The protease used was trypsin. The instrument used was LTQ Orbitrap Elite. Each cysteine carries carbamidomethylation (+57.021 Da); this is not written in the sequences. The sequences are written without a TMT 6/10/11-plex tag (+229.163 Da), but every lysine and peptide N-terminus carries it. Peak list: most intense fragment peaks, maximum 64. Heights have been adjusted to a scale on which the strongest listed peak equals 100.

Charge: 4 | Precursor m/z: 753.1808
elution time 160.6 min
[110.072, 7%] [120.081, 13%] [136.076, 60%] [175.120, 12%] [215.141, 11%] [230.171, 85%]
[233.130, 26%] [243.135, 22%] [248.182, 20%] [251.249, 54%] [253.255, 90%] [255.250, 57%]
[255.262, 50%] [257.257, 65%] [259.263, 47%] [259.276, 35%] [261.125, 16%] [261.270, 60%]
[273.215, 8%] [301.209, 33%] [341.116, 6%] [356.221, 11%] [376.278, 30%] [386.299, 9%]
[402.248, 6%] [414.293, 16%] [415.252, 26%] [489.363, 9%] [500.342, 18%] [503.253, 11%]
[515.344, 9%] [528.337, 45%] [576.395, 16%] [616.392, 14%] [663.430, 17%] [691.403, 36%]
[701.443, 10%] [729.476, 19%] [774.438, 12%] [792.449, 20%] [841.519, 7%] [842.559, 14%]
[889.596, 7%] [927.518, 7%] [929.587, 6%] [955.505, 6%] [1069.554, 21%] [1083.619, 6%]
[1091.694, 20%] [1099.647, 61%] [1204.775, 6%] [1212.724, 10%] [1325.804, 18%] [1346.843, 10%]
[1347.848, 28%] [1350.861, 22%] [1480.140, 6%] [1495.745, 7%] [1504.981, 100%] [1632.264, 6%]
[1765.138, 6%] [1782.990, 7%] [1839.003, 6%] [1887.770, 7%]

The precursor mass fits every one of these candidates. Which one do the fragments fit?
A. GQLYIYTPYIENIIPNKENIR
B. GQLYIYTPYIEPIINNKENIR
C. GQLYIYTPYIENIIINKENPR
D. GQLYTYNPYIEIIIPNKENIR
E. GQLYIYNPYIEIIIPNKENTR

It is D, GQLYTYNPYIEIIIPNKENIR. The number of matched b and y ions is 8 for A, 5 for B, 7 for C, 11 for D and 4 for E.

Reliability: very high, 99%
Fragment matches: 230.171 -> whole tag; 1099.647 -> y7; 136.076 -> imm Y; 528.337 -> b3; 691.403 -> b4; 415.252 -> b2; 1069.554 -> b7; 792.449 -> b5; 1325.804 -> y9; 500.342 -> a3; 175.120 -> y1; 774.438 -> b5-H2O; 356.221 -> internal IEI; 503.253 -> internal PYIE; 1212.724 -> y8; 927.518 -> a6; 955.505 -> b6; 402.248 -> y3
Further peaks fit a co-eluting peptide: AITTLISSLK (2+), giving 376.278 -> y1; 414.293 -> b2; 489.363 -> y2; 515.344 -> b3; 576.395 -> y3; 616.392 -> b4; 663.430 -> y4; 729.476 -> b5; 842.559 -> b6; 889.596 -> y6; 929.587 -> b7; 1091.694 -> y8; 1204.775 -> y9